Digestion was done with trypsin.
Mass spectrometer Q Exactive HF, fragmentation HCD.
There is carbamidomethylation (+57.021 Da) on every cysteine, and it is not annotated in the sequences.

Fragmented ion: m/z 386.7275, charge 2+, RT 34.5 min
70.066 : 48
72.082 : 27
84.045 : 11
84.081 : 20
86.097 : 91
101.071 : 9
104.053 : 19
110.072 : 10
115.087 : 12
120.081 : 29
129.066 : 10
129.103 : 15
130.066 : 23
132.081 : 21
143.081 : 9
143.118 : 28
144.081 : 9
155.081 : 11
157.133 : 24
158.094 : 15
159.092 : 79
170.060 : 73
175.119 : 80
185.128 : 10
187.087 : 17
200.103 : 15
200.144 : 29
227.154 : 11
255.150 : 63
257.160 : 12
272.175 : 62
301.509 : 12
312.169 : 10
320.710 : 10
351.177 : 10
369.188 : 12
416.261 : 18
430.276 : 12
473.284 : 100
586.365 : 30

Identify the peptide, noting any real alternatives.
WLGAAVR
Estimated probability: 0.98

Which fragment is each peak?
473.28 = y5+, 86.10 = imm(L/I), 175.12 = y1+, 159.09 = imm(W), 272.18 = a2+, 586.37 = y6+, 72.08 = imm(V), 416.26 = y4+, 200.10 = int. GAA, 158.09 = y1-NH3+, 115.09 = int. AA-CO, 257.16 = y2-NH3+, 129.07 = int. GA, 101.07 = int. GA-CO, 143.08 = int. AA

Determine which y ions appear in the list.
y1, y4, y5 and y6.

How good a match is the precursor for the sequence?
m/z (calc) = 386.7269; error = +1.7 ppm.